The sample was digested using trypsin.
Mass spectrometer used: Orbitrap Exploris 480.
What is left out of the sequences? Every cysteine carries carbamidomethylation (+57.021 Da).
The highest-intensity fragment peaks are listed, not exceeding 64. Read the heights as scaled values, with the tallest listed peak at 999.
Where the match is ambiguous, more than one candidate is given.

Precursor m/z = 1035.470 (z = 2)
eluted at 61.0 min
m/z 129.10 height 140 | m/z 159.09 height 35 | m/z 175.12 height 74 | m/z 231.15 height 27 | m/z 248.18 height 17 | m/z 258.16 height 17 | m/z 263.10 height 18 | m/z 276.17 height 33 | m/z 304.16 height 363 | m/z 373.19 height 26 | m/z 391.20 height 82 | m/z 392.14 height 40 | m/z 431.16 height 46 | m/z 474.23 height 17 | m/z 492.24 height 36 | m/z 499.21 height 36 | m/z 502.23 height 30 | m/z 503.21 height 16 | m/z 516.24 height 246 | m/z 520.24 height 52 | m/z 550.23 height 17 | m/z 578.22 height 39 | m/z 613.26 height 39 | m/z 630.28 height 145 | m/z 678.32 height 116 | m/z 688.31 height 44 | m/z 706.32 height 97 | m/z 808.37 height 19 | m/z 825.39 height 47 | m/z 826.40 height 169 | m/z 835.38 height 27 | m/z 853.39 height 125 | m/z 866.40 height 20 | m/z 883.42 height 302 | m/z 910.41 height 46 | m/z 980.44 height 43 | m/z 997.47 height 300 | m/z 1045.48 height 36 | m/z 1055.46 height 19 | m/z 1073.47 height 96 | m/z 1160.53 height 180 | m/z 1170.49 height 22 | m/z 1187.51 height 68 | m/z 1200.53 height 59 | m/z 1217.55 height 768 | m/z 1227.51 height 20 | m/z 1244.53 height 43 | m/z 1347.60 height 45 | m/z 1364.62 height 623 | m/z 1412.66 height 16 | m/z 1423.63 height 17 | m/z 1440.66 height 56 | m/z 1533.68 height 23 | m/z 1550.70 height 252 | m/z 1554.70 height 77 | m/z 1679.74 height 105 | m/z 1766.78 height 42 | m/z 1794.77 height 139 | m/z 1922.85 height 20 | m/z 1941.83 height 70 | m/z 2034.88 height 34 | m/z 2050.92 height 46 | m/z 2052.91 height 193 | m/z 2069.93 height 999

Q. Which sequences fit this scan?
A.
1) KFDEWFGYNGPVNPDER [0.99]

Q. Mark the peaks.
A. immonium W at 159.09; y1 at 175.12; a2 at 248.18; b2-H2O at 258.16; internal FD at 263.10; b2 at 276.17; y2 at 304.16; b3-H2O at 373.19; b3 at 391.20; internal FDE at 392.14; internal DEW at 431.16; a4 at 492.24; y4-NH3 at 499.21; b4-H2O at 502.23; b4-NH3 at 503.21; y4 at 516.24; b4 at 520.24; internal FDEW at 578.22; y5-NH3 at 613.26; y5 at 630.28; a5 at 678.32; b5-H2O at 688.31; b5 at 706.32; a6 at 825.39; y7 at 826.40; b6-H2O at 835.38; b6 at 853.39; y8-NH3 at 866.40; y8 at 883.42; b7 at 910.41; y9-NH3 at 980.44; y9 at 997.47; a8 at 1045.48; b8-H2O at 1055.46; b8 at 1073.47; y10 at 1160.53; b9-NH3 at 1170.49; b9 at 1187.51; y11-NH3 at 1200.53; y11 at 1217.55; b10-NH3 at 1227.51; b10 at 1244.53; y12-NH3 at 1347.60; y12 at 1364.62; a12 at 1412.66; b12-NH3 at 1423.63; b12 at 1440.66; y13-NH3 at 1533.68; y13 at 1550.70; b13 at 1554.70; y14 at 1679.74; b15 at 1766.78; y15 at 1794.77; y16 at 1941.83; prec at 2069.93

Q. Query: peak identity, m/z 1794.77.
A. Assignment for m/z 1794.77: y15, i.e. the last 15 residues (DEWFGYNGPVNPDER), charge 1+.

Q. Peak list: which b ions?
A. b2, b3, b4, b5, b6, b7, b8, b9, b10, b12, b13 and b15.

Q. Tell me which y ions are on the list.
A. y1, y2, y4, y5, y7, y8, y9, y10, y11, y12, y13, y14, y15 and y16.

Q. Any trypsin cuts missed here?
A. Missed sites: 1, after K1.